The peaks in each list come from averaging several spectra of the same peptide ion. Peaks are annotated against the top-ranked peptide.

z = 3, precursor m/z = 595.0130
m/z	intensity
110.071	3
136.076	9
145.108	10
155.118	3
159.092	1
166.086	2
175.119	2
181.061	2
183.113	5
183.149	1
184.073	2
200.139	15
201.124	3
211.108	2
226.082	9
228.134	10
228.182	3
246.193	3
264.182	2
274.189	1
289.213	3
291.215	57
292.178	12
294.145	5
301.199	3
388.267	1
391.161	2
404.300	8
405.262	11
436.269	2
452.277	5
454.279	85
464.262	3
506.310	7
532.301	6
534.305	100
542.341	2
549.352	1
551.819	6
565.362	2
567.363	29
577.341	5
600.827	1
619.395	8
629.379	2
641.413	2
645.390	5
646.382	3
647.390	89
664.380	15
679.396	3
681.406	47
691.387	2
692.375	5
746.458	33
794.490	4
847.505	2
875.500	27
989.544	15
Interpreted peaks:
  136.08 Imm-Y
  145.11 whole tag
  200.14 int(NI-CO)
  228.13 int(NI)
  264.18 a1
  274.19 y1-NH3
  291.22 y1
  292.18 b1
  405.26 b2
  436.27 y2-H2O
  454.28 y2
  506.31 a3
  534.31 b3
  549.35 y3-H2O
  567.36 y3
  619.40 a4
  629.38 b4-H2O
  647.39 b4
  664.38 y4-NH3
  681.41 y4
  746.46 b5
  794.49 y5
  847.51 a6
  875.50 b6
  989.54 b7
Matches:
1. (+144.10)-FIEIVENINLYK(+144.10) | 99%
PTMs: an iTRAQ 4-plex tag on the N-terminus and an iTRAQ 4-plex tag on K12 | Chemical formula: C79[13C]6H135N17[15N]2O22 | Intensity explained: 84% | Residues the ladder does not order: none

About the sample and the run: The sample under study is from Plasmodium falciparum. For these spectra the fragmentation method was HCD.